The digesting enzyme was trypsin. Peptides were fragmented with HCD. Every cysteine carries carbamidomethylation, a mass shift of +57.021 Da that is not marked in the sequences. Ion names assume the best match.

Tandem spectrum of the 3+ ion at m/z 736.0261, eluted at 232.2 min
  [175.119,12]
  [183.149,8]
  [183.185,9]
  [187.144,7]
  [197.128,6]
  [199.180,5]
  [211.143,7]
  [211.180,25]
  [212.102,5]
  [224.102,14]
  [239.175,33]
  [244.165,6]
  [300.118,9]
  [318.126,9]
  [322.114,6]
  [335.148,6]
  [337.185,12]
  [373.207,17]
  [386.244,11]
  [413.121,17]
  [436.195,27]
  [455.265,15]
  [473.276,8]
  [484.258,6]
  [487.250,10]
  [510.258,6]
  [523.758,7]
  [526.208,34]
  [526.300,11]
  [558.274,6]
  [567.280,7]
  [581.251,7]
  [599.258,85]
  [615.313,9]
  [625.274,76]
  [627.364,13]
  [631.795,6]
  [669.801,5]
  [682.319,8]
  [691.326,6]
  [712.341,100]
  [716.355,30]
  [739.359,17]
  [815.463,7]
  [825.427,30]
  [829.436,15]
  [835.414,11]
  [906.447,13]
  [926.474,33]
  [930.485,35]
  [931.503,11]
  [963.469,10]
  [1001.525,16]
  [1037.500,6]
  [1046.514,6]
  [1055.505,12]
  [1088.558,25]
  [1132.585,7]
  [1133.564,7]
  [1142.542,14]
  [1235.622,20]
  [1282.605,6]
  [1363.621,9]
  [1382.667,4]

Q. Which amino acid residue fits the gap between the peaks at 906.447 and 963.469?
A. The observed gap, 57.022, agrees with the residue mass of glycine (G), 57.021.

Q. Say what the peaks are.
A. y1 175.119, y2 335.148, y3 436.195, y4 599.258, y5 712.341, y6 825.427, y7 926.474, y8 1055.505, y9 1142.542, b3 413.121, b4 526.208, b5 625.274, b7 835.414, b8 906.447, b9 963.469, b13(2+) 691.326, y2-NH3 318.126, y4-H2O 581.251, y8-H2O 1037.500, y11-H2O 1282.605, b10-H2O 1046.514, b10-H2O(2+) 523.758, b12-H2O(2+) 631.795, b13-H2O 1363.621, b13-H2O(2+) 682.319, internal PL-CO 183.149, internal VP 197.128, internal PL 211.143

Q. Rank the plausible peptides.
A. DCHLVPLAGTSETILYTCR
Match confidence: almost certain, 99%

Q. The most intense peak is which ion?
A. You are looking at y5 at m/z 712.341, which corresponds to the last 5 residues (LYTCR), charge 1+.

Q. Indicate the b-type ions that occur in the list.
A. b3, b4, b5, b7, b8, b9 and b13.

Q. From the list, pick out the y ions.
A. y1, y2, y3, y4, y5, y6, y7, y8 and y9.

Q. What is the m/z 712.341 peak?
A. You are looking at y5 at m/z 712.341, which corresponds to the last 5 residues (LYTCR), charge 1+.